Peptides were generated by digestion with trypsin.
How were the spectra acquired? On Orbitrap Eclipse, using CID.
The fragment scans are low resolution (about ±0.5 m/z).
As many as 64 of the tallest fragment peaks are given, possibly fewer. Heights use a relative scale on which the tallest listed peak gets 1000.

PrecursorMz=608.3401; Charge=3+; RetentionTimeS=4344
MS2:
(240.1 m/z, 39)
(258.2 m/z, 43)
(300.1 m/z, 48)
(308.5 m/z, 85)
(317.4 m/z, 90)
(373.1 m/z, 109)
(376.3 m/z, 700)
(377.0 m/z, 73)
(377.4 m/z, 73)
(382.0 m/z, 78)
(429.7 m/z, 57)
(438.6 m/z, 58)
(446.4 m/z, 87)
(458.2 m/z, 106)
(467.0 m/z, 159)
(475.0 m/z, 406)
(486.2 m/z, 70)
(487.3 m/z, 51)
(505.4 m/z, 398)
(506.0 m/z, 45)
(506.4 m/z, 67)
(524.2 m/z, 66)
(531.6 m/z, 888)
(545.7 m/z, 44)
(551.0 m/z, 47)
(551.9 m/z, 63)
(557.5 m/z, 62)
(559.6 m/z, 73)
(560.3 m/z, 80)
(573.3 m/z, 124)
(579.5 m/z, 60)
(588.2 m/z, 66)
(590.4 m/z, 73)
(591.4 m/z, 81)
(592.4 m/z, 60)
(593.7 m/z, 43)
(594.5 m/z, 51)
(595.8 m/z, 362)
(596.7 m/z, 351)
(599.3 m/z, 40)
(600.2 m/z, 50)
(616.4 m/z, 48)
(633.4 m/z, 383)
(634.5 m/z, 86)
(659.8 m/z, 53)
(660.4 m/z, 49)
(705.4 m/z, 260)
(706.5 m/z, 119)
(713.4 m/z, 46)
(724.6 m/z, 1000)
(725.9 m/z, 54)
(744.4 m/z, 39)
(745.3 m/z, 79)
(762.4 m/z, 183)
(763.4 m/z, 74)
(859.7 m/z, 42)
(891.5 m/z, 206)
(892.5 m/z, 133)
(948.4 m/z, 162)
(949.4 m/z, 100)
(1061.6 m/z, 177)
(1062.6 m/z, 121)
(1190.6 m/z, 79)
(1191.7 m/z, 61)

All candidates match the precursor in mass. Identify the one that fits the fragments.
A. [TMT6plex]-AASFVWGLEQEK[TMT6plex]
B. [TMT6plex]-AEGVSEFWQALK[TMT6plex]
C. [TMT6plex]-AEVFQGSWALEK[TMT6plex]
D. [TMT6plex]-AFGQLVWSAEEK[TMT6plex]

A, sequence [TMT6plex]-AASFVWGLEQEK[TMT6plex].

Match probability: 99%
Identified fragments: y3^2 (317.4), y1 (376.3), b6^2 (446.4), y6-NH3^2 or y6-H2O^2 (458.2), y6^2 (467.0), b7^2 (475.0), y2 (505.4), b8^2 (531.6), b9^2 (595.8), y3-NH3 (616.4), y3 (633.4), y3 iso1 (634.5), b5 (705.4), b5 iso1 (706.5), b11^2 (724.6), y4-H2O (744.4), y4 (762.4), y4 iso1 (763.4), b6 (891.5), b6 iso1 (892.5), b7 (948.4), b7 iso1 (949.4), b8 (1061.6), b8 iso1 (1062.6), b9 (1190.6), b9 iso1 (1191.7)